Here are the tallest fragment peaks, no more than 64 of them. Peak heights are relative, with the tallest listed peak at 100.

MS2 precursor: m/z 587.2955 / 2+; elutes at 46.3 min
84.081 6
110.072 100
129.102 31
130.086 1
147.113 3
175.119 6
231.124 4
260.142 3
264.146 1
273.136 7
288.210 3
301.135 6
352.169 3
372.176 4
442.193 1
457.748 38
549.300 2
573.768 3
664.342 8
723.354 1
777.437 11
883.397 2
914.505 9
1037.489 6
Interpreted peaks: 175.119 = y1 +R, 260.142 = b2 +MK, 84.081 = imm(K-17), 110.072 = imm(H)
Candidate peptides:
1. MKHLDC(cam)TLR 0.90
Modifications: carbamidomethylation on C6 | Formula: C48H84N16O14S2 | Monoisotopic mass: 1172.5794 Da | Error: -2.5 ppm | Explained intensity: 44% | Bond coverage: 2 of 8 | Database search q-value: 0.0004 | Source protein: Aldolase/synthase (PP_1791, Q88LY5) | Position in protein: 1-9 | Organism: Pseudomonas putida | Order not fixed by the main ion series: M1-K2, H3-L8

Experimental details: Sample species: Pseudomonas putida KT2440. Conditions of this sample: strain: PaW85 (KT2440 isogenic); material: whole cells; genotype: wild type; medium: M9 glucose + casamino acids; time: mid-log phase. Peptides were generated by digestion with trypsin. MS instrument: LTQ Orbitrap XL.